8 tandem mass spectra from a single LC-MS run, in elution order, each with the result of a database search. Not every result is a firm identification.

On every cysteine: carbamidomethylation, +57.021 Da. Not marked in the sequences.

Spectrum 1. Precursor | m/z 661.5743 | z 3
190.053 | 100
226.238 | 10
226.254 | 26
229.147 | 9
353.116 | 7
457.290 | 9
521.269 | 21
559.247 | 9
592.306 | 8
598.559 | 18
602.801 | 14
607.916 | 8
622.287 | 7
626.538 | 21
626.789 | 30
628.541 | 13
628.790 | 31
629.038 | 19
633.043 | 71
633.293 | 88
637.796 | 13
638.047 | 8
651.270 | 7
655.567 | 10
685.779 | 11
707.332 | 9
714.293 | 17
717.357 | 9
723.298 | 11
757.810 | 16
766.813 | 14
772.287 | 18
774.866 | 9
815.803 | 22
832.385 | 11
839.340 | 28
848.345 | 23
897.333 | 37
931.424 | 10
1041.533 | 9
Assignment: [Acetyl]-M[Oxidation]YSGSS[Phospho]DGESHDTSTQR - strong, 90%; or [Acetyl]-M[Oxidation]YSGS[Phospho]SDGESHDTSTQR - very weak, 5%
The fragments leave the site open.
Modified residues: acetylation on the N-terminus, oxidation on M1 and phosphorylation on S6 | Order not shown by the fragments: G4-D7, G8-E9, S10-H11, T13-R17
Fragment ions (best match):
* 190.053 = b1
* 353.116 = b2
* 559.247 = y10++
* 592.306 = y5
* 598.559 = y16+++
* 651.270 = y12-H3PO4++
* 655.567 = prec-H2O+++
* 707.332 = y6
* 723.298 = y14-H3PO4++
* 766.813 = y15-H3PO4++
* 772.287 = y14++
* 815.803 = y15++
* 848.345 = y16-H3PO4++
* 897.333 = y16++
* 931.424 = y8

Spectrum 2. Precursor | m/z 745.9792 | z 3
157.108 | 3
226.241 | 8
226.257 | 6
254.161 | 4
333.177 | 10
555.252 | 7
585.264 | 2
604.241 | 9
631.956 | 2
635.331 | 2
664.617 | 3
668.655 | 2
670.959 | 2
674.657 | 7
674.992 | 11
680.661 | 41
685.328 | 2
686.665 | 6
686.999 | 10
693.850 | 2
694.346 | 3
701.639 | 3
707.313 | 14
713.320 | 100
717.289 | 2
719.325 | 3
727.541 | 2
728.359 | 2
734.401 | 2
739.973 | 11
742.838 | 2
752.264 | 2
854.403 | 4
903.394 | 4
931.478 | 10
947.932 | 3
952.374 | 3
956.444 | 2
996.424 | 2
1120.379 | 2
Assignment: RPAYFVQS[Phospho]PSRDS[Phospho]HDGEK - very strong, 98%
Modified residues: phosphorylation on S8 and phosphorylation on S13 | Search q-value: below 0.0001 | Order not shown by the fragments: R1-P2, A3-F5, Q7-S8, P9-R11, H14-D15, G16-K18
Fragment ions:
* 254.161 = b2
* 333.177 = y3
* 585.264 = y5
* 604.241 = y10++
* 635.331 = b5
* 685.328 = b11++
* 693.850 = b12-H3PO4++
* 694.346 = b12-H3PO4++ iso1
* 713.320 = prec-H3PO4+++
* 734.401 = b6
* 739.973 = prec-H2O+++
* 742.838 = b12++
* 752.264 = y6
* 903.394 = b15-H3PO4++
* 931.478 = b8-H3PO4
* 952.374 = b15++
* 996.424 = b17-H3PO4++

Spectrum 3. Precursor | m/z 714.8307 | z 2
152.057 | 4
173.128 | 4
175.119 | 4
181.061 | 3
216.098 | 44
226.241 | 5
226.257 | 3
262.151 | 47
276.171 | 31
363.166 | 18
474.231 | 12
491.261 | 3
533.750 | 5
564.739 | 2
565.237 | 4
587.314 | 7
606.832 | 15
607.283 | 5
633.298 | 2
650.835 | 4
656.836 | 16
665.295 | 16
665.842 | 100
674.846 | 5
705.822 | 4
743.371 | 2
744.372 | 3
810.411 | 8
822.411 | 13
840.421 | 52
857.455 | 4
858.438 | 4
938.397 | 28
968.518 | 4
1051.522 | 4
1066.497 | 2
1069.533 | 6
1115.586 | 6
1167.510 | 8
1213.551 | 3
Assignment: SQFKPSS[Phospho]LPDSR - weak, 50%; or SQFKPS[Phospho]SLPDSR - weak, 45%
The fragments leave the site open.
Fragment ions (best match):
* 175.119 = y1
* 216.098 = b2
* 262.151 = y2
* 276.171 = int. FK
* 363.166 = b3
* 474.231 = y4
* 491.261 = b4
* 533.750 = y9++
* 587.314 = y5
* 607.283 = y10++
* 665.842 = prec-H3PO4++
* 705.822 = prec-H2O++
* 743.371 = y7-H3PO4
* 744.372 = b7-H3PO4
* 840.421 = y8-H3PO4
* 857.455 = b8-H3PO4
* 938.397 = y8
* 968.518 = y9-H3PO4
* 1066.497 = y9
* 1069.533 = b10-H3PO4
* 1115.586 = y10-H3PO4
* 1167.510 = b10
* 1213.551 = y10

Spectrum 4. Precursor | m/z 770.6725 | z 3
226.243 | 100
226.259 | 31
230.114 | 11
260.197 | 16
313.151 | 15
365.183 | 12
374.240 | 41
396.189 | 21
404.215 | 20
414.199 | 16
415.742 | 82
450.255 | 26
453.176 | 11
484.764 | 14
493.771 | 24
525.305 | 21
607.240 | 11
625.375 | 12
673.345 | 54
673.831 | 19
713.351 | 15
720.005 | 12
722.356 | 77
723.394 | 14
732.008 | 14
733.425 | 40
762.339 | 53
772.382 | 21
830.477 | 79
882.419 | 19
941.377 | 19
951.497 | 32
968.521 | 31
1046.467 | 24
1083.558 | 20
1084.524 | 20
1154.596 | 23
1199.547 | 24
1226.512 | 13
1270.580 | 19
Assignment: AASTTGMSSM[Oxidation]VADSS[Phospho]PPYVNLK - weak, 50%; or AASTTGM[Oxidation]SSMVADSS[Phospho]PPYVNLK - very weak, 35%
The fragments leave the site open.
Fragment ions (best match):
* 230.114 = b3
* 260.197 = y2
* 313.151 = b4-H2O
* 374.240 = y3
* 414.199 = b5-H2O
* 415.742 = y7++
* 450.255 = y8-H3PO4++
* 493.771 = y9-H3PO4++
* 733.425 = y6
* 830.477 = y7
* 941.377 = b10
* 1084.524 = y9
* 1199.547 = y10
* 1226.512 = b13
* 1270.580 = y11

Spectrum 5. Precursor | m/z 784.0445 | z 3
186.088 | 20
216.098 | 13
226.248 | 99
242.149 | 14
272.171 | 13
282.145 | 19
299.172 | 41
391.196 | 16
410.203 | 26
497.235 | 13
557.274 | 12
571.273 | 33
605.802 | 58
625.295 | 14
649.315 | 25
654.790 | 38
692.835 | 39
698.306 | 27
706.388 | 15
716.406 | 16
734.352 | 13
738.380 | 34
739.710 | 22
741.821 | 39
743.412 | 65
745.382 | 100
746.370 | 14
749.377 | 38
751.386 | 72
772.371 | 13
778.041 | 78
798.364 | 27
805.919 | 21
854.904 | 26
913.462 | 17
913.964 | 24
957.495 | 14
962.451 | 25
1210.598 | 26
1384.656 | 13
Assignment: QGLQSQLLSSPS[Phospho]NSHGGQGFLK - weak, 45%; or QGLQSQLLSSPSNS[Phospho]HGGQGFLK - weak, 45%
The fragments leave the site open.
Fragment ions (best match):
* 186.088 = b2
* 216.098 = int. QS
* 242.149 = int. LQ
* 282.145 = b3-NH3
* 299.172 = b3
* 410.203 = b4-NH3
* 497.235 = b5-NH3
* 557.274 = y11-H3PO4++
* 605.802 = y12-H3PO4++
* 625.295 = b6-NH3
* 649.315 = y13-H3PO4++
* 654.790 = y12++
* 692.835 = y14-H3PO4++
* 698.306 = y13++
* 706.388 = y7
* 738.380 = b7-NH3
* 741.821 = y14++
* 749.377 = y15-H3PO4++
* 751.386 = prec-H3PO4+++
* 778.041 = prec-H2O+++
* 798.364 = y15++
* 805.919 = y16-H3PO4++
* 854.904 = y16++
* 962.451 = y18++
* 1210.598 = y12-H3PO4
* 1384.656 = y14-H3PO4

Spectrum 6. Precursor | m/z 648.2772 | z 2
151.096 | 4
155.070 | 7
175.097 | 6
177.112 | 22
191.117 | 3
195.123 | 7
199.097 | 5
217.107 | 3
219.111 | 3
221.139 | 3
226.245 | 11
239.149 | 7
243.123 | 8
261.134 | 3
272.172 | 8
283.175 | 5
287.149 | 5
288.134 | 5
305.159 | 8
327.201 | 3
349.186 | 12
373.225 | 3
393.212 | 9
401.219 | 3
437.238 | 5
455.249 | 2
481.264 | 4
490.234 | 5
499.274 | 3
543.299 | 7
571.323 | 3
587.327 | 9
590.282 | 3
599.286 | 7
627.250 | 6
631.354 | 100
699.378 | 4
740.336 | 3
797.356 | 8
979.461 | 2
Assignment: FAS[Phospho]LGLSTS[Phospho]PR - moderate, 75%; or FAS[Phospho]LGLS[Phospho]TSPR - very weak, 15%; or FAS[Phospho]LGLST[Phospho]SPR - very weak, 5%
The fragments leave the site open.
Fragment ions (best match):
* 191.117 = a2
* 219.111 = b2
* 272.172 = y2
* 288.134 = b3-H3PO4
* 401.219 = b4-H3PO4
* 490.234 = y9-H3PO4++
* 571.323 = b6-H3PO4
* 599.286 = prec-H3PO4++
* 627.250 = y5
* 699.378 = y7-H3PO4
* 740.336 = y6
* 797.356 = y7
* 979.461 = y9-H3PO4

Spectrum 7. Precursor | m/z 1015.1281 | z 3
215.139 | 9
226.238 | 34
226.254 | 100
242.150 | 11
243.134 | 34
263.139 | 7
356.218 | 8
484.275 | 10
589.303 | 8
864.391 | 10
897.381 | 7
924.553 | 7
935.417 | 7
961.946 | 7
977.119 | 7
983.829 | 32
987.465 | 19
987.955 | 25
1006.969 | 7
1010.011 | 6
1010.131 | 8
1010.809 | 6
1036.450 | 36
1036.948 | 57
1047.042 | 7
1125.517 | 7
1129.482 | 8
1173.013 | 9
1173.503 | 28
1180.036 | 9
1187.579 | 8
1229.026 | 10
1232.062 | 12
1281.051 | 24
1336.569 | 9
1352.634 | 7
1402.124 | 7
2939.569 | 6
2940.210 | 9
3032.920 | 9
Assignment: IELQSQSWPMQQSFS[Phospho]PEKENGQTGAR - moderate, 75%; or IELQSQSWPMQQS[Phospho]FSPEKENGQTGAR - very weak, 10%
The fragments leave the site open.
Fragment ions (best match):
* 215.139 = a2
* 243.134 = b2
* 356.218 = b3
* 484.275 = b4
* 589.303 = y6
* 987.465 = y18-H3PO4++
* 1036.450 = y18++
* 1036.948 = y18++ iso1
* 1129.482 = y19++
* 1173.013 = y20++
* 1336.569 = y12-NH3

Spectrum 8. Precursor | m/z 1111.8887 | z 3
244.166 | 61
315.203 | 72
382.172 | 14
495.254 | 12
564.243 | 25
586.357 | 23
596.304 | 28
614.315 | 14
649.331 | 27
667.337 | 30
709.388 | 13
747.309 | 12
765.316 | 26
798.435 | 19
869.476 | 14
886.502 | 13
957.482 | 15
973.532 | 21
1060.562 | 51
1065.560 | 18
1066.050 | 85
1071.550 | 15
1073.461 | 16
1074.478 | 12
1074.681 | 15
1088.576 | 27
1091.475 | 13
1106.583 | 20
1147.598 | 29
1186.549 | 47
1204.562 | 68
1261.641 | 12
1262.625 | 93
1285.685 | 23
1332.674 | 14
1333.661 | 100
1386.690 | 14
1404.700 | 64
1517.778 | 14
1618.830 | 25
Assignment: VSS[Phospho]PISNPQTLPQSSITLAANSSSSNVSAIAPK - moderate, 70%; or VS[Phospho]SPISNPQTLPQSSITLAANSSSSNVSAIAPK - very weak, 20%
The fragments leave the site open.
Fragment ions (best match):
* 244.166 = y2
* 315.203 = y3
* 564.243 = b5
* 586.357 = y6
* 614.315 = int. PQSSIT
* 667.337 = b7-H3PO4
* 747.309 = b7-H2O
* 765.316 = b7
* 869.476 = y9-NH3
* 886.502 = y9
* 973.532 = y10
* 1060.562 = y11
* 1065.560 = y22++
* 1073.461 = b10-H2O
* 1091.475 = b10
* 1106.583 = b11-H3PO4
* 1147.598 = y12
* 1186.549 = b11-H2O
* 1204.562 = b11
* 1261.641 = y13
* 1332.674 = y14
* 1386.690 = y15-NH3

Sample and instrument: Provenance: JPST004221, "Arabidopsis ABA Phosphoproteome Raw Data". Sample origin: Arabidopsis thaliana. The study tracks how the Arabidopsis phosphoproteome responds to abscisic acid over time in shoots and roots. Two-week-old wild-type Col-0 seedlings were treated with 50 µM ABA for 0, 15, 30 and 90 min, with three independent biological replicates per condition. Recorded for this sample: strain: Col-0; genotype: wild type; material: root; treatment: abscisic acid (ABA); dose: 50 µM; time: 0 min; extract: phosphopeptide enrichment (HAMMOC). Digest: trypsin. Fragmentation: HCD; instrument: Q Exactive.